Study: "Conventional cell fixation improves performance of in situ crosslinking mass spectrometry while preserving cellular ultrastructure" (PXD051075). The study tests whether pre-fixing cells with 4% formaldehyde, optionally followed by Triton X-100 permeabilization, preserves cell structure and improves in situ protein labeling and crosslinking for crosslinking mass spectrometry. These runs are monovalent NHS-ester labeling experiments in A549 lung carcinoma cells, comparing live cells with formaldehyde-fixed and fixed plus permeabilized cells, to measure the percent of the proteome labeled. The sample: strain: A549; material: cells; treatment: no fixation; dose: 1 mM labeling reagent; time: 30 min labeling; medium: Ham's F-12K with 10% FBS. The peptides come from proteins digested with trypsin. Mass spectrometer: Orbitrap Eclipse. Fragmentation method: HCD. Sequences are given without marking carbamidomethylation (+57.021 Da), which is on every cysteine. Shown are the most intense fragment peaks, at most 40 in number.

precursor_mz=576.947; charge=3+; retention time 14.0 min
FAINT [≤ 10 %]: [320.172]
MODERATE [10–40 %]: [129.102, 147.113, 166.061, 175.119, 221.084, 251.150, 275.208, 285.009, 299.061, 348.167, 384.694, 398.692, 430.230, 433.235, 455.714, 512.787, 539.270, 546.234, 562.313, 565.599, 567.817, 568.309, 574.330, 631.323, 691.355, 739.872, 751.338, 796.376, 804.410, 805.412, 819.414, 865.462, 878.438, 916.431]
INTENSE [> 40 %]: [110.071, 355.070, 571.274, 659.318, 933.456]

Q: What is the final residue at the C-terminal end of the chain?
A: That is arginine (R).

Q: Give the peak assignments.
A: 175.119: y1 +R, 562.313: y4 +MQK, 691.355: y5 +E, 819.414: y6 +Q, 933.456: y7 +N, 546.234: b4, 659.318: b5 +L, 796.376: b6 +H, 398.692: b6^2+, 455.714: b7^2+ +N, 916.431: y7-17, 631.323: a5, 571.274: parent-17^3+, 251.150: int LH, 110.071: imm(H)

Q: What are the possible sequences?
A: RMEELHNQEMQKR
P(correct): 99%
Runners-up: none found

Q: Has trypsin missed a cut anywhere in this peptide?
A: Number missed: 2, directly after R1 and K12.

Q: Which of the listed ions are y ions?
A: y1, y4, y5, y6 and y7.

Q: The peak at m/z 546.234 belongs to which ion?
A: m/z 546.234 is identified as b4, representing the first 4 residues (RMEE), charge 1+.

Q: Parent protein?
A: Splicing factor, proline- and glutamine-rich (SFPQ, P23246, Homo sapiens), residues 548 to 560.